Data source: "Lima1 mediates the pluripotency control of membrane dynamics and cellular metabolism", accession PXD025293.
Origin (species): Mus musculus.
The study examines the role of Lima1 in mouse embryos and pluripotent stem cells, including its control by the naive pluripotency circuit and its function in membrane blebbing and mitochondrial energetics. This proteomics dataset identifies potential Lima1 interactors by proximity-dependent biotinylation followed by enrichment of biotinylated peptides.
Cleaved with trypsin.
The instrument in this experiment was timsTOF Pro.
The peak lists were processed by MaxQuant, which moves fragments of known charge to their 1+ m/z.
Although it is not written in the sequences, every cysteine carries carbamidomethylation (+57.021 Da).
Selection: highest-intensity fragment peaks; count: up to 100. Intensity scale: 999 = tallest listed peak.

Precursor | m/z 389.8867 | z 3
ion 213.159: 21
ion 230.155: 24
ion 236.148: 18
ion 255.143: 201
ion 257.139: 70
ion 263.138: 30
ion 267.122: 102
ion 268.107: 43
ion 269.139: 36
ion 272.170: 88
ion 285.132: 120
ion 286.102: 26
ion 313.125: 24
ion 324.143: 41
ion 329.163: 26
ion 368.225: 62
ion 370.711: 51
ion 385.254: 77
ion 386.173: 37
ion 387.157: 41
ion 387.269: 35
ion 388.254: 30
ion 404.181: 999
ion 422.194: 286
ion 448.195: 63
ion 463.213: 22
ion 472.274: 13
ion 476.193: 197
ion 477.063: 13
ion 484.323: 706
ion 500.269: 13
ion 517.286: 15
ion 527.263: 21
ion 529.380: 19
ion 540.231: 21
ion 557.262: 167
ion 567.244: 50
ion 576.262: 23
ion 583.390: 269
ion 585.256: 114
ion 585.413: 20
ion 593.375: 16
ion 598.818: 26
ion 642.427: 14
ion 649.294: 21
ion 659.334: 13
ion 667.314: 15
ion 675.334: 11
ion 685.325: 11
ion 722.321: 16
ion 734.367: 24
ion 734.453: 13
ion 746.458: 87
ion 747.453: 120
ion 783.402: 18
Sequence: HFHYVVIPR (prob. 99%)
Modifications: none
Elemental formula: C57H82N16O11
Theoretical neutral mass: 1166.6349 Da
Error: +2.9 ppm
Explained intensity: 76%
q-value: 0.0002
Protein match: Uncharacterized aarF domain-containing protein kinase 5 (Adck5, Q80V03)
Protein positions: 294-302
Protein's organism: Mus musculus
Labelled peaks: y2 at 272.170, y3 at 385.254, y4 at 484.323, y5 at 583.390, y6 at 746.458, b2 at 285.132, b3 at 422.194, b4 at 585.256, b6 at 783.402, y2-NH3 at 255.143, y3-NH3 at 368.225, b2-H2O at 267.122, b3-H2O at 404.181, b4-H2O at 567.244, a2 at 257.139, a4 at 557.262, int. VI at 213.159, int. YV at 263.138, int. FHY at 448.195